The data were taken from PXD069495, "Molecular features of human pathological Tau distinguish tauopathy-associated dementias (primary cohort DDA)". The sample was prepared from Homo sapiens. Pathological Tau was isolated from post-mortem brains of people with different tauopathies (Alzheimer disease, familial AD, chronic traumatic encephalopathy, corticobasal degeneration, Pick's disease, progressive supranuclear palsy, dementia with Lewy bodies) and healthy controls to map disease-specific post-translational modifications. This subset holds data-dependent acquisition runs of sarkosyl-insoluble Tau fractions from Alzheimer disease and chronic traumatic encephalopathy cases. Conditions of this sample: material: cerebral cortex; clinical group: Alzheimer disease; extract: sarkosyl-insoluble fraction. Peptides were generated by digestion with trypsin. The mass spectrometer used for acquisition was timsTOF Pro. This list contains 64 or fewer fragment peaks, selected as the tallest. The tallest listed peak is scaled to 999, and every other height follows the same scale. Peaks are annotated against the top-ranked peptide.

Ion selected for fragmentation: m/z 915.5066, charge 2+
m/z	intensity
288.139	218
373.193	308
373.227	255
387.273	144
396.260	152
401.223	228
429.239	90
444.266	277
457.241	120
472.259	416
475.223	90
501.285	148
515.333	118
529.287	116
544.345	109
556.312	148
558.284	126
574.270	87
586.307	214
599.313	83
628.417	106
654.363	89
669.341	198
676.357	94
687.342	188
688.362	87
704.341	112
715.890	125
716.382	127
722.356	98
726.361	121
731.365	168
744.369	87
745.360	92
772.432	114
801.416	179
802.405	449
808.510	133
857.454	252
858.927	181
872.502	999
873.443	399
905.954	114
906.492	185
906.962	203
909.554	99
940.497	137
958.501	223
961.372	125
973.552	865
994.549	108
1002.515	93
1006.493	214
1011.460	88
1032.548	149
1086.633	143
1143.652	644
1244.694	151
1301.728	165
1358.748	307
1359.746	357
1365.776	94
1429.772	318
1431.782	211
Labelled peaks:
- y3, 387.273
- y4, 515.333
- y5, 628.417
- y7, 872.502
- y8, 973.552
- y9, 1086.633
- y10, 1143.652
- y11, 1244.694
- y12, 1301.728
- y13, 1358.748
- y14, 1429.772
- b3, 288.139
- b4, 401.223
- b5, 472.259
- b6, 529.287
- b7, 586.307
- b8, 687.342
- b9, 744.369
- b10, 857.454
- b11, 958.501
- y7-CH4SO, 808.510
- y8-CH4SO, 909.554
- b8-H2O, 669.341
- b9-H2O, 726.361
- b11-H2O, 940.497
- a4, 373.227
- a5, 444.266
- a6, 501.285
- a9, 716.382
- precursor-H2O 2+, 906.492
- internal GMIA, 373.193
- y13 13C, 1359.746
Top hit: VGMIAGGTGITPM(+15.99)LQVIR
Assignment confidence: more likely than not, 80%
Runners-up: VGMIAGGTGITP(+15.99)MLQVIR (less likely, 20%)
Positional isomers that this scan does not fully resolve.
Protein: NADH-cytochrome b5 reductase 3 (CYB5R3, P00387)
Protein's organism: Homo sapiens
Precursor neutral mass: 1828.999 Da